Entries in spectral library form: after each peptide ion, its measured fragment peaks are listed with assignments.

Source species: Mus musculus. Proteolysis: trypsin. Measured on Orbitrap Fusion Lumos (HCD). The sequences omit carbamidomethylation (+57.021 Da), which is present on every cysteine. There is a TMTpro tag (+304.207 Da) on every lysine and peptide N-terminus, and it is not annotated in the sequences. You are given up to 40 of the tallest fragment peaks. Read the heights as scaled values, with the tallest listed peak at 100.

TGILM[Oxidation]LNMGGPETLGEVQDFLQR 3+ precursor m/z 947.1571
104.107 7
158.964 9
175.119 12 y1
178.259 100
178.269 8
184.073 7
199.108 6 int PE-28
227.103 13 int PE
266.172 10
284.494 5
288.155 17
305.214 6 whole tag
310.140 9 int PET-18
328.150 7 int PET
367.163 6
406.260 5 b1
416.263 7 y3
418.746 14
451.318 9
463.283 11 b2
548.374 13 a3
563.331 17 y4
576.367 26 b3
597.830 7
622.250 6
689.454 40 b4
772.490 6 b5-64
806.415 12 y6
836.485 26 b5
905.484 15 y7
999.618 6 b7-64
1063.614 7 b7
1091.549 37 y9
1204.631 11 y10
1251.688 8
1308.697 8 b10
1541.586 6
1589.771 7
1645.824 6 y15
1646.818 8 y15 iso1
Match confidence: high

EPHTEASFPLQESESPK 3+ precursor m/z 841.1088
110.071 10 immonium H
178.259 76
183.149 17 int PL-28
211.144 9 int PL
230.170 13
235.119 14 int PH
320.691 17
323.226 9
334.688 20 b3^2
339.203 20 int PLQ
376.207 9 b4-18^2
385.212 20 b4^2
388.288 10
406.264 9 a1
434.258 64 b1
440.728 19 b5-18^2
449.733 33 b5^2
451.320 31 y1
468.248 12 int PLQE
476.247 10 b6-18^2
485.252 48 b6^2
510.758 13
519.763 77 b7-18^2
528.768 29 b7^2
548.374 100 y2
579.301 11
593.297 19 b8-18^2
635.405 39 y3
668.368 24 b3
764.448 11 y4
851.483 28 y5
898.462 16 b5
969.500 9 b6
980.523 10 y6
1038.517 11 b7-18
1056.530 12 b7
1091.557 10 y7-17
1175.599 9 a8
1185.589 12 b8-18
1203.599 13 b8
Match confidence: high

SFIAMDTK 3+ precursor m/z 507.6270
104.053 26 immonium M
110.071 7
120.081 6 immonium F
175.090 9 int AM-28
178.262 8
189.087 5 int DT-28
203.085 5 int AM
217.081 4 int DT
230.170 16
247.075 10 int MD
305.215 14 whole tag
318.112 4 int AMD
323.225 4
325.196 8 y3-18^2
357.180 4
357.681 5
358.183 9
374.236 4
381.251 6
388.289 6
392.247 27 b1
421.993 8
433.273 5
443.775 3
451.320 58 y1
494.299 13
511.321 15 a2
521.305 11 b2-18
539.315 100 b2
552.368 44 y2
624.404 15 a3
649.385 20 y3-18
652.400 79 b3
667.395 45 y3
695.445 5 a4
723.437 63 b4
780.426 5 y4-18
798.439 10 y4
869.471 3 y5
969.501 3 b6
Match confidence: high

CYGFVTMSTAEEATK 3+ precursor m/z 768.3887
104.053 12 immonium M
120.081 16 immonium F
173.092 8 int TA
178.257 20
178.267 7
183.113 9
201.087 7 int AE
230.170 15
233.095 7 int TM
302.117 10
305.215 13 whole tag
343.170 7
348.257 12
390.304 6
416.702 11
418.300 9
451.320 58 y1
465.247 9 b1
466.237 11
507.756 45
516.761 46
552.368 54 y2
573.276 12
582.363 7
623.405 35 y3
628.310 10 b2
685.330 38 b3
696.389 10
697.393 100
740.435 11
752.448 21 y4
804.404 11 a4
832.399 75 b4
881.490 22 y5
931.468 53 b5
952.532 8 y6
1014.504 27 b6-18
1032.515 39 b6
1113.497 7
1163.550 9 b7
Match confidence: high

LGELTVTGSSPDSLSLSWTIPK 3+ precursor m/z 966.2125
120.081 4
136.076 3
159.091 4 immonium W
173.128 3
178.262 16
213.087 4 int PD
214.119 3
230.170 5
282.109 9 int SPD-18
300.120 7 int SPD
305.215 6 whole tag
388.288 6
400.747 4
418.298 7 b1
450.280 5
451.320 16 y1
482.227 5
500.236 4 int PDSLS
509.808 3
529.315 3
547.369 3
548.373 100 y2
569.260 3
604.363 7 b3
625.808 3
661.457 9 y3
717.449 9 b4
762.507 6 y4
800.487 6 b5-18
818.495 16 b5
899.555 8 b6-18
917.564 15 b6
1018.612 12 b7
1035.612 3 y6
1075.637 5 b8
1137.529 3
1144.655 4 b9-18
1162.665 8 b9
1231.689 10 b10-18
1249.699 11 b10
Match confidence: high